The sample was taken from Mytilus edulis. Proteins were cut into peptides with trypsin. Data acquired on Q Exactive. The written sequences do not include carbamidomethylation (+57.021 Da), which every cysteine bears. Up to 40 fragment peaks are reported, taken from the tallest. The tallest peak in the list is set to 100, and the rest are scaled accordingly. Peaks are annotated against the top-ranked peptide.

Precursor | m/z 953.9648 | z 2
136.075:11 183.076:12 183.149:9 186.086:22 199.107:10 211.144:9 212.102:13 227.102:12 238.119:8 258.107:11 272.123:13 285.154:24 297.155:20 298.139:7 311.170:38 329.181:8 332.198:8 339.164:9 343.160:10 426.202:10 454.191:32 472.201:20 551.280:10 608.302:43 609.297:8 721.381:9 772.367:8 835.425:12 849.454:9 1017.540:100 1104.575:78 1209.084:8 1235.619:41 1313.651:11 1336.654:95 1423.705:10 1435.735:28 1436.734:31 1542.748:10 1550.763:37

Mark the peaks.
y5: 551.280
y6: 608.302
y7: 721.381
y8: 849.454
y10: 1017.540
y11: 1104.575
y12: 1235.619
y13: 1336.654
y14: 1435.735
y15: 1550.763
b3: 258.107
b5: 472.201
y12-18^2+: 609.297
b2-18: 183.076
b4-18: 339.164
b5-18: 454.191
internal-GVD: 272.123
internal-PAQ: 297.155
internal-AGVD: 343.160
y14 M+1: 1436.734

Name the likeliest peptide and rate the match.
EAGVDVTMSPAQLGTTMAK, 0.99

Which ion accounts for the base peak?
m/z: 1017.540 | Ion: y10 | Description: the last 10 residues (PAQLGTTMAK), charge 1+